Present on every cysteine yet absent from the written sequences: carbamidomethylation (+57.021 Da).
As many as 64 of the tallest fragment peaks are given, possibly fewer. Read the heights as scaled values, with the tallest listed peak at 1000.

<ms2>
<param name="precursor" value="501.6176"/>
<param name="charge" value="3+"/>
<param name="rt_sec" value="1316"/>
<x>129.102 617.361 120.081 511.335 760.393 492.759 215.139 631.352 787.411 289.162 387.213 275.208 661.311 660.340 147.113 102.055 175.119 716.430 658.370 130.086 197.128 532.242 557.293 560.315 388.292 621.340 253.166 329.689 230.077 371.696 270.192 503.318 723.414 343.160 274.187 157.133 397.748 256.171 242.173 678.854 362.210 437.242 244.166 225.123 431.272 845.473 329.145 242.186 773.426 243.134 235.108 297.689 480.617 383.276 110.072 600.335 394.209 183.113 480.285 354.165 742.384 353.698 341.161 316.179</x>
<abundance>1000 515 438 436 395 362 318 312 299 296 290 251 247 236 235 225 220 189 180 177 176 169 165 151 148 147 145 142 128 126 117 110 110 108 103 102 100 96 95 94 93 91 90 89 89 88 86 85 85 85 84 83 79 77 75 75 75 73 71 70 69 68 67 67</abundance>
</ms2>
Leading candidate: LRLQM(ox)EVNDIKK
Estimated confidence: firm
Modified residues: oxidation on M5
Molecular formula: C64H115N19O20S
Precursor error: +1.5 ppm
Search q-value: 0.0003
Protein's organism: Homo sapiens
Neutral mass: 1501.831 Da
Peak identities: 102.06 [immonium E] | 129.10 [y1-H2O] | 130.09 [y1-NH3] | 147.11 [y1] | 253.17 [b2-NH3] | 256.17 [b4^2] | 270.19 [b2] | 275.21 [y2] | 329.15 [int VND] | 329.69 [b5^2] | 343.16 [int EVN] | 383.28 [b3] | 388.29 [y3] | 394.21 [b6^2] | 480.29 [precursor-CH4SO^3] | 480.62 [precursor-CH4SO^3 M+1] | 503.32 [y4] | 511.34 [b4] | 600.34 [y5-NH3] | 617.36 [y5] | 658.37 [b5] | 716.43 [y6] | 723.41 [b6-CH4SO] | 787.41 [b6] | 845.47 [y7]

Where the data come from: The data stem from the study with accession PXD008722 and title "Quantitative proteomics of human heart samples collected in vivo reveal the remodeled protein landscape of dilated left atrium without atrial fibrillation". Material from Homo sapiens was analysed. Sample conditions: material: right atrium biopsy; clinical group: mitral valve regurgitation; fraction: 10. Protein digestion was performed with trypsin. Fragmentation: HCD; instrument: Q Exactive.